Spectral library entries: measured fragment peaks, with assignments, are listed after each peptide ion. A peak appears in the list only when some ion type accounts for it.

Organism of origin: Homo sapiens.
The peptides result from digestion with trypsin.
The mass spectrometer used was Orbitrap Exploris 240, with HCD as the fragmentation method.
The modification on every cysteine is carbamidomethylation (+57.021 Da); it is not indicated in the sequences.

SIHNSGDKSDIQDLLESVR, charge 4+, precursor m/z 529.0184
173.129 47 a2
175.119 42 y1
201.123 26 b2
338.181 26 b3
361.220 40 y3
490.263 100 y4
521.231 40 b10²⁺
577.775 18 b11²⁺
603.347 86 y5
699.319 44 b13²⁺
Reliability: 99%

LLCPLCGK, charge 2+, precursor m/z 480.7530
129.102 41 y1-H2O
133.043 82 imm(C(cam))
147.113 34 y1
199.181 100 a2
227.175 32 b2
364.166 58 y3
367.670 25 y6²⁺
574.301 82 y5
734.331 63 y6
Reliability: 95%